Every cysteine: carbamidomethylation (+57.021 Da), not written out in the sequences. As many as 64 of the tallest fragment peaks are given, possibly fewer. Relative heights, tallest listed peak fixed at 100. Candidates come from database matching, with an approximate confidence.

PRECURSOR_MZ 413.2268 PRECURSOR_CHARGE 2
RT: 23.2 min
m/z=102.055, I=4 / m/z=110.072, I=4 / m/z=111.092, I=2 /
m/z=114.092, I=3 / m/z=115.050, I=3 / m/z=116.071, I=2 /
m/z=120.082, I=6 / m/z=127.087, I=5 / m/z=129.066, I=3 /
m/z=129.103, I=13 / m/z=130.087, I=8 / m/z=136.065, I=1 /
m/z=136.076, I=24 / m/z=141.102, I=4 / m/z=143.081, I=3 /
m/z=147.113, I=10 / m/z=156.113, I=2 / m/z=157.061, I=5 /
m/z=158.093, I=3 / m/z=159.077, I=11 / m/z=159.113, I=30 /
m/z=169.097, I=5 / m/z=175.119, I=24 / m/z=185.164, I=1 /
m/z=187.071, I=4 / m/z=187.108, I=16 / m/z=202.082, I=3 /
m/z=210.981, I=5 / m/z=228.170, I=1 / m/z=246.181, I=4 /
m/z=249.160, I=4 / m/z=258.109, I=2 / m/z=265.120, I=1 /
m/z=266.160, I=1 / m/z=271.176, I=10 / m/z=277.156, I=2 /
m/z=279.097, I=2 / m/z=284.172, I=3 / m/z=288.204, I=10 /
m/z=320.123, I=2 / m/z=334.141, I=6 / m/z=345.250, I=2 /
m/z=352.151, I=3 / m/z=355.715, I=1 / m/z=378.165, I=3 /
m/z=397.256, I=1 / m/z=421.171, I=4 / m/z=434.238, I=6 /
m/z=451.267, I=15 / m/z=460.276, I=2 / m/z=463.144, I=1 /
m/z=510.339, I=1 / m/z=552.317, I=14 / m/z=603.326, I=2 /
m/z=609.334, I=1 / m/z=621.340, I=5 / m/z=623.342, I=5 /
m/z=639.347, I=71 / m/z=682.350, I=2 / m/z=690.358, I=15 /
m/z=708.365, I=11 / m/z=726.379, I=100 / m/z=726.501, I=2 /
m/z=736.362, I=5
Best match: VSSTYIR - 99%
Modified residues: none
Elemental formula: C36H60N10O12
Explained intensity: 69%
Backbone bonds with an ion: 6 of 6
From protein: Riboflavin biosynthesis protein (ribC, Q18BI2)
Location: 161-167
Organism: Clostridioides difficile
Observed mass: 824.439 Da
Order taken from the database: none
Ion assignments: y1+ at 175.12 | y2+ at 288.20 | y3+ at 451.27 | y4+ at 552.32 | y5+ at 639.35 | y6+ at 726.38 | b2+ at 187.11 | y1-NH3+ at 158.09 | y2-NH3+ at 271.18 | y3-NH3+ at 434.24 | y5-H2O+ at 621.34 | y6-H2O+ at 708.37 | b2-H2O+ at 169.10 | a2+ at 159.11 | internal YI-CO at 249.16 | internal TY at 265.12 | internal YI at 277.16 | internal STY-H2O at 334.14 | internal STY at 352.15 | Imm-Y at 136.08

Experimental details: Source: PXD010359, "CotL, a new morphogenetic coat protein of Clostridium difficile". Source organism: Clostridioides difficile 630. Enzymatic digestion was performed using trypsin. Precursors were fragmented using HCD; instrument: Q Exactive HF.